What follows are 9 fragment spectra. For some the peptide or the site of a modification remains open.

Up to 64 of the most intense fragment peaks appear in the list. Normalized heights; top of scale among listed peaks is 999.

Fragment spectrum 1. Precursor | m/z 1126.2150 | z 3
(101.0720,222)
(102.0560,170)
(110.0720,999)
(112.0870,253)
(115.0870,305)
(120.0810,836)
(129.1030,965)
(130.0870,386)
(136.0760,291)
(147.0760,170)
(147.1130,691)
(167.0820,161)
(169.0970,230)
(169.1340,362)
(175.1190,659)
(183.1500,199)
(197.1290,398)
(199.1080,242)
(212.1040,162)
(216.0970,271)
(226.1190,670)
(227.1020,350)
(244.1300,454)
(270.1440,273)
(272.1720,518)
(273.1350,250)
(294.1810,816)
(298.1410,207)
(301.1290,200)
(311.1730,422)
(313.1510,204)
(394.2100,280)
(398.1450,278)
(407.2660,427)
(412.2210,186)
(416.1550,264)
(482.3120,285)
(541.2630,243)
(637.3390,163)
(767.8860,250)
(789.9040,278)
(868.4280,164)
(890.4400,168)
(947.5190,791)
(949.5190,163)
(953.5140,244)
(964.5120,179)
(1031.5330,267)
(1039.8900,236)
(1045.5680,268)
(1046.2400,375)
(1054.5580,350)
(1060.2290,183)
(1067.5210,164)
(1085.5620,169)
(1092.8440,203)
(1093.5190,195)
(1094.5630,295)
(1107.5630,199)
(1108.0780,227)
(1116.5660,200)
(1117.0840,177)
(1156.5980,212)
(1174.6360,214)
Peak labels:
ion	m/z
imm. Q	101.0720
imm. E	102.0560
imm. R-NH3	112.0870
imm. F	120.0810
y1-H2O	129.1030
y1-NH3	130.0870
y1	147.1130
b3-H3PO4	270.1440
y2	294.1810
internal PVN	311.1730
internal PQS	313.1510
y3	407.2660
internal PVNT	412.2210
internal PVNTE	541.2630
y8	947.5190
y11	1174.6360
ID: S[Phospho]SLPQST[Phospho]PGRTSRGTTAELLGAVPVNTELFK at M+2
Est. probability: 0.20
Also possible: S[Phospho]SLPQS[Phospho]TPGRTSRGTTAELLGAVPVNTELFK at M+2 [0.10]; S[Phospho]SLPQSTPGRTS[Phospho]RGTTAELLGAVPVNTELFK at M+2 [0.05]; S[Phospho]SLPQSTPGRTSRGTT[Phospho]AELLGAVPVNTELFK at M+2 [0.05]

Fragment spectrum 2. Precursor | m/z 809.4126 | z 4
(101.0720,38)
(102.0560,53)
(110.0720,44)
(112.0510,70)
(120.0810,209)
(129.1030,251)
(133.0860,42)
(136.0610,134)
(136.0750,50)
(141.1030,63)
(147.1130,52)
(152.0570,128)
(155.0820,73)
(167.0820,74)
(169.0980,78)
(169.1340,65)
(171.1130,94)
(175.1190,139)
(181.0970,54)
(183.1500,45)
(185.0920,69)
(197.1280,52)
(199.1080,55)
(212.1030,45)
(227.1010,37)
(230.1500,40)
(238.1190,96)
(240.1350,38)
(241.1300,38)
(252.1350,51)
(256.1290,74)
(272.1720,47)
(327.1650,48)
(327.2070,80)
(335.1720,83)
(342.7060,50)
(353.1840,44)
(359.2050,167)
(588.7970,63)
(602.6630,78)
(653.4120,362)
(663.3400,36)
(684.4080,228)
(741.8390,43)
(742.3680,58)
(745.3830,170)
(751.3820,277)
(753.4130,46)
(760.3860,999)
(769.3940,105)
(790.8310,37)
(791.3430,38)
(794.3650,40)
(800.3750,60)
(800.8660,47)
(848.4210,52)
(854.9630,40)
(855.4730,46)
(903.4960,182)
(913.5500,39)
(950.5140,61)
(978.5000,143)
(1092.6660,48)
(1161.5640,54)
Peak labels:
ion	m/z
imm. E	102.0560
y1	175.1190
b2-NH3	241.1300
y6^2+	342.7060
y17^3+	602.6630
y6	684.4080
y16^2+	854.9630
y17^2+	903.4960
y8	913.5500
b9-H3PO4	978.5000
ID: TRPNTLS[Phospho]PEPGPTPPTSNPAEVTKPPTLTR at M+1
Est. probability: 0.45
Also possible: TRPNT[Phospho]LSPEPGPTPPTSNPAEVTKPPTLTR at M+1 [0.10]

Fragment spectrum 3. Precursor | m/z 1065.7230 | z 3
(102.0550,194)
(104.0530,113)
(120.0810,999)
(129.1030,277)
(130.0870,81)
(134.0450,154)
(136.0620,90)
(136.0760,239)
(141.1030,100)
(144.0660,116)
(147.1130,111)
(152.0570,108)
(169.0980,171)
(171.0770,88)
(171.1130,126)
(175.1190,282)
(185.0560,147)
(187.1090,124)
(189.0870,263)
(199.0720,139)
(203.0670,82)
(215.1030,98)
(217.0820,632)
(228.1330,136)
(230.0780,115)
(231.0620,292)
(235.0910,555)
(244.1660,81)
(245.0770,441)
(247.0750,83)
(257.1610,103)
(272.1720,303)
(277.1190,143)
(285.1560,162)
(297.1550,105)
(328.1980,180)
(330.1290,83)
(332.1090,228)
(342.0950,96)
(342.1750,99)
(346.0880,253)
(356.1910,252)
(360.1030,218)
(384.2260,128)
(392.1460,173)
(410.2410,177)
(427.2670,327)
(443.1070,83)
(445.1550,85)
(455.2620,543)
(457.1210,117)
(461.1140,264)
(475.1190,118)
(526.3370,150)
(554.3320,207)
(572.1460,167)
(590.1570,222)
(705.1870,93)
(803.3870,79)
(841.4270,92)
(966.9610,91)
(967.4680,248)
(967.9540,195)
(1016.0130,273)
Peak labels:
ion	m/z
imm. E	102.0550
imm. M	104.0530
imm. F	120.0810
y1	134.0450
b2	171.1130
y2-H2O	217.0820
b3	228.1330
y2	235.0910
a4	257.1610
b4	285.1560
internal DVD	330.1290
y3-H2O	332.1090
internal DED-H2O	342.0950
b5	342.1750
internal DDD	346.0880
internal DED	360.1030
internal DFE	392.1460
a6	427.2670
internal DVDD	445.1550
b6	455.2620
internal DDDD	461.1140
a7	526.3370
b7	554.3320
ID: VAGGGLVDEDDDDENDFEDVDDDDEM[Oxidation]DTD at M+3
Est. probability: 0.85

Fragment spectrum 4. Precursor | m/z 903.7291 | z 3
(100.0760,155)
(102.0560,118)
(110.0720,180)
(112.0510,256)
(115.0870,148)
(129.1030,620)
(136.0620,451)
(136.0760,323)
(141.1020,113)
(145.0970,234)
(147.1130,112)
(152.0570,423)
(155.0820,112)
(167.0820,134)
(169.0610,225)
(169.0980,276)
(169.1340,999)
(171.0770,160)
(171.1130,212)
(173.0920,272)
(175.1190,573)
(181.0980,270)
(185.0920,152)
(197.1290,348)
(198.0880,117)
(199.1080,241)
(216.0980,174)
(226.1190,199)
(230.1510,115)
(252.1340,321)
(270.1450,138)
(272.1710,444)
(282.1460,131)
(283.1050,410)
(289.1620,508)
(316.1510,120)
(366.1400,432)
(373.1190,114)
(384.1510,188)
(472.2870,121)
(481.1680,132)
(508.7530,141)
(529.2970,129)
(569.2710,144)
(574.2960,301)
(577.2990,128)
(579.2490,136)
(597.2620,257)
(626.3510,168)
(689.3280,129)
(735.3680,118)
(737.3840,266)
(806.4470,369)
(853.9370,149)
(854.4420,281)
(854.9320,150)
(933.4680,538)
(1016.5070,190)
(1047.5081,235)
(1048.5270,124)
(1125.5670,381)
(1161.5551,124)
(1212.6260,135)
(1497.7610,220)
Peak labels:
ion	m/z
a1	102.0560
imm. H	110.0720
b2-H2O	169.0610
y1	175.1190
b3-H2O	283.1050
y6-NH3^2+	316.1510
b4-H2O	384.1510
y10-H3PO4^2+	508.7530
y5	577.2990
internal PSSTSH	597.2620
y7	735.3680
y9	933.4680
y10-H3PO4	1016.5070
y21-H3PO4^2+	1047.5081
y12-H3PO4	1212.6260
y15-H3PO4	1497.7610
ID: EGNTDPSSTSHPTSPVT[Phospho]PTSASSLDR at M+1
Est. probability: 0.90

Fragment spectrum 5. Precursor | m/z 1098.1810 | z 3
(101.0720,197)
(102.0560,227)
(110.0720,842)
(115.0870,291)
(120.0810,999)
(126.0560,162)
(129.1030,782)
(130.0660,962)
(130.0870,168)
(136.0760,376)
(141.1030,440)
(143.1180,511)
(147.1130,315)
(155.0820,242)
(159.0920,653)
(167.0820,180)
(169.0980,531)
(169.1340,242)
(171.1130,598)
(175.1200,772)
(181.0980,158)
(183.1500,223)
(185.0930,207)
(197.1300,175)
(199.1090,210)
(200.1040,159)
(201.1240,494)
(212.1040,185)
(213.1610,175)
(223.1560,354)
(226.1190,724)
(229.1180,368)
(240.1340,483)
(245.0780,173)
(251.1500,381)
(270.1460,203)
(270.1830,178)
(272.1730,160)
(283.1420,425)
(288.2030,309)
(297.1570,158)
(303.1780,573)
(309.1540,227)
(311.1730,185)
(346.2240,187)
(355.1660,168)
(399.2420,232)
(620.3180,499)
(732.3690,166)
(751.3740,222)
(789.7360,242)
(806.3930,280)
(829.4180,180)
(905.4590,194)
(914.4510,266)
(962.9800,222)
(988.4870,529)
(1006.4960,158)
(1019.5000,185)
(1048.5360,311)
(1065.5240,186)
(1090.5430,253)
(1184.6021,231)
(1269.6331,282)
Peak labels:
ion	m/z
imm. H	110.0720
imm. F	120.0810
imm. Y	136.0760
imm. W	159.0920
y1	175.1200
b3-H2O	270.1460
y5	620.3180
b15-H3PO4^2+	732.3690
b7	751.3740
y6	806.3930
y7	905.4590
y16^2+	914.4510
y17^2+	962.9800
b10-H2O	988.4870
b10	1006.4960
y8	1019.5000
y9	1090.5430
b13-H3PO4	1269.6331
ID: SSLYGSRPASPPS[Phospho]PPPVGSYHANVWPFSNR at M+1
Est. probability: 0.50
Also possible: SSLYGSRPAS[Phospho]PPSPPPVGSYHANVWPFSNR at M+1 [0.35]

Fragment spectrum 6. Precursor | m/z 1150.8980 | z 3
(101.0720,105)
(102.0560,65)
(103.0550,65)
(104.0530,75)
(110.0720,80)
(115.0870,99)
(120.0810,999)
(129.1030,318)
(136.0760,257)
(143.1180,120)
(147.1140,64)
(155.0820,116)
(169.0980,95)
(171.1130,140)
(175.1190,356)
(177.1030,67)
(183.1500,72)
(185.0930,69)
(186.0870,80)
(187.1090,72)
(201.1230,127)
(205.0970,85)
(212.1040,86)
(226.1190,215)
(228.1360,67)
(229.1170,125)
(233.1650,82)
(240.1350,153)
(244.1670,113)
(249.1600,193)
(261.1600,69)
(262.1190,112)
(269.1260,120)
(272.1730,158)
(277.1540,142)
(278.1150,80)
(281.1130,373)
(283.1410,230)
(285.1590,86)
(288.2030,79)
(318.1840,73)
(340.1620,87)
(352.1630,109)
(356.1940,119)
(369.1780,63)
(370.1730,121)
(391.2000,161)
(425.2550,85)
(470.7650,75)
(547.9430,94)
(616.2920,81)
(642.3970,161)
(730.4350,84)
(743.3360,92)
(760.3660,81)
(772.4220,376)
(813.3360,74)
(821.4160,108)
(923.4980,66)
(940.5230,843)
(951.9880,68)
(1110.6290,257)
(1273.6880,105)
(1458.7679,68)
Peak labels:
ion	m/z
imm. Q	101.0720
imm. Y	136.0760
y1	175.1190
a2	249.1600
internal NPG	269.1260
b2	277.1540
internal PGQ	283.1410
y2	288.2030
internal GINA	356.1940
internal PGNT	370.1730
b3	391.2000
y9^2+	470.7650
y6	642.3970
b7-NH3	743.3360
b7	760.3660
y9-NH3	923.4980
y9	940.5230
y11	1110.6290
y12	1273.6880
y14	1458.7679
ID: LYNPGNTPDST[Phospho]PGQSVIGINAYGLPSNGPSLLR at M+1
Est. probability: 0.50
Also possible: LYNPGNTPDS[Phospho]TPGQSVIGINAYGLPSNGPSLLR at M+1 [0.20]; LYNPGNTPDSTPGQS[Phospho]VIGINAYGLPSNGPSLLR at M+1 [0.15]

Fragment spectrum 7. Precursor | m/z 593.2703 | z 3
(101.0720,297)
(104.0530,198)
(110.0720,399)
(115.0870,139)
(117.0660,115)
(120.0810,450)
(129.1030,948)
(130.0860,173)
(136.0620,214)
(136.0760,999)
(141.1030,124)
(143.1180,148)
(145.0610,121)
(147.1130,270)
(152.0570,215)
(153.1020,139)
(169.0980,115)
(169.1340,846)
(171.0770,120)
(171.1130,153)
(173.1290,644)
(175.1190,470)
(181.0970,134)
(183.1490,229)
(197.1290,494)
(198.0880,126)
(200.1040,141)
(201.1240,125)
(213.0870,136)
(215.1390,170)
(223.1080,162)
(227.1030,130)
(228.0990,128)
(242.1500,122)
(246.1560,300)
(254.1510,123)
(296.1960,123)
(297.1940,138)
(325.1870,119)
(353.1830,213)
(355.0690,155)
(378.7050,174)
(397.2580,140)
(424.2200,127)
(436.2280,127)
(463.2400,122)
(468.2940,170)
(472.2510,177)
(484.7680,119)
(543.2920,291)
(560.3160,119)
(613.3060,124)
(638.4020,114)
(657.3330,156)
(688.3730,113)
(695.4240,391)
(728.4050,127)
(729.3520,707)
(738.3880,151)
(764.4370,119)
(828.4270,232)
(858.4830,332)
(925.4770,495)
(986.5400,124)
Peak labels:
ion	m/z
imm. H	110.0720
a2	117.0660
y1-H2O	129.1030
y1-NH3	130.0860
imm. Y	136.0760
b2	145.0610
y1	147.1130
b3-H2O	228.0990
internal GIA	242.1500
y3	397.2580
y4	468.2940
y6	638.4020
y7	695.4240
y8	858.4830
ID: SGTS[Phospho]YGAGSAYGGIAHLK at M+1
Est. probability: 0.25
Also possible: SGTSY[Phospho]GAGSAYGGIAHLK at M+1 [0.20]; SGTSYGAGS[Phospho]AYGGIAHLK at M+1 [0.20]; SGT[Phospho]SYGAGSAYGGIAHLK at M+1 [0.20]

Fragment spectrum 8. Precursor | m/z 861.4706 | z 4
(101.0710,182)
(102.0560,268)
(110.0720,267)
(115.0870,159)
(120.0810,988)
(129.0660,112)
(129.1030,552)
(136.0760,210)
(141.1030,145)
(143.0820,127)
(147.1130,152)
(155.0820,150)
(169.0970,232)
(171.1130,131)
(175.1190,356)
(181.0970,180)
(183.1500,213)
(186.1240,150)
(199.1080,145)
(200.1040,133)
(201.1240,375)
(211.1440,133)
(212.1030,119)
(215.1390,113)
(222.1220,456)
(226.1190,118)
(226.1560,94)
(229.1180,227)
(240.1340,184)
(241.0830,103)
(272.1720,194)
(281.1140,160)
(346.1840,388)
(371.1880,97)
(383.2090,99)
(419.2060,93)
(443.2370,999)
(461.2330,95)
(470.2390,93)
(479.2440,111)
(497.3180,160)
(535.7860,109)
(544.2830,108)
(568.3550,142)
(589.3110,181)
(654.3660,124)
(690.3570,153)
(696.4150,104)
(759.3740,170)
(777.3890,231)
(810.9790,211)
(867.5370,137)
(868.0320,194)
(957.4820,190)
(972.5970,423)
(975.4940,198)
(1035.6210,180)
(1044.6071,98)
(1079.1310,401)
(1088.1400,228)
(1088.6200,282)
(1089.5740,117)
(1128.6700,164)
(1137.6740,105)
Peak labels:
ion	m/z
imm. Q	101.0710
imm. F	120.0810
y1	175.1190
y2	272.1720
b3	419.2060
b9-H2O^2+	479.2440
y4	497.3180
b10-H2O^2+	535.7860
y5	568.3550
b5	589.3110
b6	690.3570
y6	696.4150
b7-H2O	759.3740
b7	777.3890
y15^2+	810.9790
y16^2+	867.5370
y16^2+ M+1	868.0320
b9-H2O	957.4820
y18^2+	972.5970
b9	975.4940
y20-H3PO4^2+	1035.6210
y21-H3PO4^2+	1079.1310
y22-H3PO4^2+	1128.6700
ID: RFDAVTSPTLVSGS[Phospho]PLITSRPVTVAIQAPKPR at M+1
Est. probability: 0.60
Also possible: RFDAVTSPT[Phospho]LVSGSPLITSRPVTVAIQAPKPR at M+1 [0.15]; RFDAVTS[Phospho]PTLVSGSPLITSRPVTVAIQAPKPR at M+1 [0.15]; RFDAVTSPTLVS[Phospho]GSPLITSRPVTVAIQAPKPR at M+1 [0.10]

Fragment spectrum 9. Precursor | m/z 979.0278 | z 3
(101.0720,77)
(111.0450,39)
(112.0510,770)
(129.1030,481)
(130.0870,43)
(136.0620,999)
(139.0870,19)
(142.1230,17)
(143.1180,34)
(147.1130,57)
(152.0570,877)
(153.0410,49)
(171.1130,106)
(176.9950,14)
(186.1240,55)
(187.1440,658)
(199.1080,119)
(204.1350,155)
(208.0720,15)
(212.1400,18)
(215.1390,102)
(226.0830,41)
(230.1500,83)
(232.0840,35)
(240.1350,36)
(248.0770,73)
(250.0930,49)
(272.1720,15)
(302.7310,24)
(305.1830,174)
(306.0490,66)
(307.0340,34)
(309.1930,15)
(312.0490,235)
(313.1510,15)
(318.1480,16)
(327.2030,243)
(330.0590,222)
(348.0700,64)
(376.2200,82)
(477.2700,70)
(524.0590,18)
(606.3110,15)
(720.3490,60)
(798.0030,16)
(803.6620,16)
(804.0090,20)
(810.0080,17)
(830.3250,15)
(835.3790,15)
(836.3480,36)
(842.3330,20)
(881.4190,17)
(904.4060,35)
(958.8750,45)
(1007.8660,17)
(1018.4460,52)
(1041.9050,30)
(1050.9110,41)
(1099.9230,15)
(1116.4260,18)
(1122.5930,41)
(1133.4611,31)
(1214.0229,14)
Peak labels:
ion	m/z
y1-H2O	129.1030
y1-NH3	130.0870
y1	147.1130
y2-H2O	186.1240
a2	187.1440
y2	204.1350
b2	215.1390
y3	305.1830
y4	376.2200
y5	477.2700
y6	606.3110
y7	720.3490
y8	835.3790
y9-H3PO4	904.4060
y10-H3PO4	1018.4460
y10	1116.4260
y11-H3PO4	1133.4611
ID: TLPT[Phospho]KPSSDKGDDS[Phospho]DDNS[Phospho]DNETATGK
Est. probability: 0.25
Also possible: TLPT[Phospho]KPSS[Phospho]DKGDDSDDNS[Phospho]DNETATGK [0.15]; TLPT[Phospho]KPS[Phospho]SDKGDDSDDNS[Phospho]DNETATGK [0.15]; TLPTKPS[Phospho]SDKGDDS[Phospho]DDNS[Phospho]DNETATGK [0.10]

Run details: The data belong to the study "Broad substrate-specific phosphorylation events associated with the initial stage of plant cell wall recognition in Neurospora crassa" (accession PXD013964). The biological material was derived from Neurospora crassa. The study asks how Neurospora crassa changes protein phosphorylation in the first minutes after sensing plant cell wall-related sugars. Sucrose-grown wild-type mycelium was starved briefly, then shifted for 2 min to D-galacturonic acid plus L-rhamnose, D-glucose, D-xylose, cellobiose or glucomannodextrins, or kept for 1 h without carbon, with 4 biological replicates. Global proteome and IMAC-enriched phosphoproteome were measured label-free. enzyme=trypsin. MS instrument: Q Exactive.